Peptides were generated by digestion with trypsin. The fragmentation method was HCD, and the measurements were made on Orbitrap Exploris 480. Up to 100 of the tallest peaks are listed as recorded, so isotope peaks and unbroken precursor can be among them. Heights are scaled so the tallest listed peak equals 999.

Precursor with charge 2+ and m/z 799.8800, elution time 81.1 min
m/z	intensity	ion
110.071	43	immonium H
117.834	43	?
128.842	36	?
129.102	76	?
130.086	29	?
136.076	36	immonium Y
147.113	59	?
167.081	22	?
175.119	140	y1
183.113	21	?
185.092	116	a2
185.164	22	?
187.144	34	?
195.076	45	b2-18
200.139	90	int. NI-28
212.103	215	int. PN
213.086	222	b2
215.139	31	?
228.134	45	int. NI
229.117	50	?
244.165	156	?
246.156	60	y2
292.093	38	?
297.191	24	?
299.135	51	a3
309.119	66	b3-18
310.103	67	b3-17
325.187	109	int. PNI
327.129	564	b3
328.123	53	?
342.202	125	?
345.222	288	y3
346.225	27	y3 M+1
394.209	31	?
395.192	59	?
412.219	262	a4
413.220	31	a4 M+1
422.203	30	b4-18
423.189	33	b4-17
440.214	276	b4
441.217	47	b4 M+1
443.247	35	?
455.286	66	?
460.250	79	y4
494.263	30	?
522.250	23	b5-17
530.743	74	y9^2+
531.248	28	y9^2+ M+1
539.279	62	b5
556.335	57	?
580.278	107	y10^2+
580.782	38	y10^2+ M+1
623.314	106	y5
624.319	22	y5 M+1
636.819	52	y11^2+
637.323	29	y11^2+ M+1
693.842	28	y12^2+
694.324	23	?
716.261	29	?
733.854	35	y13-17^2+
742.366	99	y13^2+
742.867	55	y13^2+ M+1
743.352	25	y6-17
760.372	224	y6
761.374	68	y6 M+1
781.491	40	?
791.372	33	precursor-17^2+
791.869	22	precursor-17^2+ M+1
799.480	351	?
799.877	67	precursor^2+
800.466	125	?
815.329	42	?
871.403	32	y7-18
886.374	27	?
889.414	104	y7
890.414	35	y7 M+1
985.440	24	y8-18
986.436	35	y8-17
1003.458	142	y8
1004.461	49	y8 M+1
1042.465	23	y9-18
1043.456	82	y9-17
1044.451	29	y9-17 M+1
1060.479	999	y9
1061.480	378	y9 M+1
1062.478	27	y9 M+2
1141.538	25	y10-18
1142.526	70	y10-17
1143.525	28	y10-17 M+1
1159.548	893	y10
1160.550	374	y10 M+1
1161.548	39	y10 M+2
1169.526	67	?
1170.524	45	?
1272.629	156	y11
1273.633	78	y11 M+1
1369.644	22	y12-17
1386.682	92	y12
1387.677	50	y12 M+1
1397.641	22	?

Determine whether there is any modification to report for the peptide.
None.

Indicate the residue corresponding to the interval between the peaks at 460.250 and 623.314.
Peak-to-peak difference 163.064; matches tyrosine (Y), residue mass 163.063.

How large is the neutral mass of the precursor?
1597.745 Da, i.e. (m/z − 1.00728) × 2.

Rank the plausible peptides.
DPNIVGNEHYDVAR (prob. 99%)